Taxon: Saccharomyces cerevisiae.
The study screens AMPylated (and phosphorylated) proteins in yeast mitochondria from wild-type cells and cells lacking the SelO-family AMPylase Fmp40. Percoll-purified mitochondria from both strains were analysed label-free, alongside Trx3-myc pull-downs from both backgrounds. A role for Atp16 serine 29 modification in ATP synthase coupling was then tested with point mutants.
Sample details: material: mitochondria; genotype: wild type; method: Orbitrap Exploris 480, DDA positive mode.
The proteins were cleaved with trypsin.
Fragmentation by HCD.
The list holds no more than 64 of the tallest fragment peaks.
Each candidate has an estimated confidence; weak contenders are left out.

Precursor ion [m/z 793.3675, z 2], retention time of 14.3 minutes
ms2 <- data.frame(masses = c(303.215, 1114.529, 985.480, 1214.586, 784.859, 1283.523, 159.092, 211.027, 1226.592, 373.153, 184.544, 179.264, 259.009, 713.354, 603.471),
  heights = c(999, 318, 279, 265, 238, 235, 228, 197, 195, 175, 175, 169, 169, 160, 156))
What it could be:
- WGEVEDTHDVDKR (0.90)
Elemental formula: C67H100N20O25
Theoretical neutral mass: 1584.7168 Da
Precursor mass error: +2.3 ppm
Explained intensity: 62%
Cleavages seen: 4 of 12
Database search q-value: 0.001
Source protein: Protein ATP12, mitochondrial (ATP12, P22135)
Location: 297-309
Species: Saccharomyces cerevisiae
Assigned peaks: 159.09: immonium W; 303.22: y2; 373.15: b3; 784.86: p-NH3(2+); 985.48: y8; 1114.53: y9; 1283.52: b11